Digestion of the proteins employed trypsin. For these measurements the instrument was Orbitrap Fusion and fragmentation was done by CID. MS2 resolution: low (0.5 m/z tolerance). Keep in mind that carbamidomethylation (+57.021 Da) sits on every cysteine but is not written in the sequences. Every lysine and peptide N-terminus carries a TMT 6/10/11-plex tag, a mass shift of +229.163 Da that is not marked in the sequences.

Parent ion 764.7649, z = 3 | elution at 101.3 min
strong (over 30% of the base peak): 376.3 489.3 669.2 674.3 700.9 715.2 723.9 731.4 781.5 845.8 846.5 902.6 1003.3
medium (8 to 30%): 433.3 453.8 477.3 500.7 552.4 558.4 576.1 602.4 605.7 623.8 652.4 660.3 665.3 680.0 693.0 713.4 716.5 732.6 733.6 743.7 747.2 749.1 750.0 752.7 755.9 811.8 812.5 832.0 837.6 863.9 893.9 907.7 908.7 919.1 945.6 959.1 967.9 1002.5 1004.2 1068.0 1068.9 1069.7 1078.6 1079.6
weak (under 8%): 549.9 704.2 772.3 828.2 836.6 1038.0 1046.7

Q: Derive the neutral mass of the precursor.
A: It comes to 2291.273 Da, via (m/z − 1.00728) × 3.

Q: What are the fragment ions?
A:
ion	m/z
y1	376.3
y2	489.3
b8^2+	558.4
y3	602.4
b9^2+	623.8
b10-H2O^2+	665.3
b10^2+	674.3
b11^2+	723.9
y4	731.4
y4 isotope	732.6
b12-H2O^2+	772.3
b12^2+	781.5
b13^2+	845.8
y5	846.5
b14^2+	902.6
y6	945.6
b15^2+ or y15-H2O^2+	959.1
y15^2+	967.9
y7	1046.7

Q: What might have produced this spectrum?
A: QVRPNAYGMTVDEIIK
Reliability: 99%

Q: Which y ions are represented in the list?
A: y1, y2, y3, y4, y5, y6, y7 and y15.

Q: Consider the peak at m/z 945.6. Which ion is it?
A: The peak at m/z 945.6 comes from y6, that is, the last 6 residues (VDEIIK), charge 1+.

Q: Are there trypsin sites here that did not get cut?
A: None present.

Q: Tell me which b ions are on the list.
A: b8, b9, b10, b11, b12, b13 and b14.